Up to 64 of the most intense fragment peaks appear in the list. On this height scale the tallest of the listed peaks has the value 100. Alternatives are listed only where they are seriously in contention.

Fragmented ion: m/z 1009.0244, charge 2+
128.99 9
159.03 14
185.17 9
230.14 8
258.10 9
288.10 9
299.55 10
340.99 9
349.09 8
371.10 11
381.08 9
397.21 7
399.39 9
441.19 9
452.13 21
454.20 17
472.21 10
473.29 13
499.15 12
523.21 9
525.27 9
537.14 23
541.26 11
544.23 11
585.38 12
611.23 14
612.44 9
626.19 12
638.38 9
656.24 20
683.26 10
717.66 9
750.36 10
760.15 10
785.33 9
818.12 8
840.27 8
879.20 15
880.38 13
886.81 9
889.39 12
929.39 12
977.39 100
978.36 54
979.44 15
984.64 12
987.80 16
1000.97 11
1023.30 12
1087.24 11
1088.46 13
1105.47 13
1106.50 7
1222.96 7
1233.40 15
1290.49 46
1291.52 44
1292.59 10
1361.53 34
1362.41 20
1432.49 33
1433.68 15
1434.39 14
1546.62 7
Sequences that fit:
1. LAWTLAAGQQPSQQSTTTK | 0.99
Modified residues: none
Chemical formula: C87H141N25O30
Error: +3.3 ppm
Backbone bonds with an ion: 10 of 18
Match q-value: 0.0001
Observed mass: 2016.034 Da
Residues the ladder does not order: L1-W3, P11-Q14, S15-T16, T17-K19
Peak identities: 349.09 -> y3, 537.14 -> y5, 977.39 -> y9, 1105.47 -> y10, 1233.40 -> y11, 1290.49 -> y12, 1361.53 -> y13, 1432.49 -> y14, 371.10 -> b3, 472.21 -> b4, 656.24 -> b6, 128.99 -> y1-H2O, 454.20 -> b4-H2O, 638.38 -> b6-H2O, 159.03 -> imm(W), 978.36 -> y9 iso1, 1106.50 -> y10 iso1, 1291.52 -> y12 iso1, 1362.41 -> y13 iso1, 1433.68 -> y14 iso1

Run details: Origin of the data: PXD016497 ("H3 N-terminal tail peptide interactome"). Taxonomy: Xenopus laevis. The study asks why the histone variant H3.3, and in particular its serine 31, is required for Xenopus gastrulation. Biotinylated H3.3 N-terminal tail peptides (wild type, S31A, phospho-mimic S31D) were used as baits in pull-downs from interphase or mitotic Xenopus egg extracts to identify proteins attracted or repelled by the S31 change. Sample details: material: egg extract; extract: biotinylated H3.3 N-terminal tail peptide pull-down, streptavidin beads. Proteolysis: trypsin. Mass spectrometer Orbitrap Fusion, fragmentation HCD. MS2 resolution: low (0.5 m/z tolerance).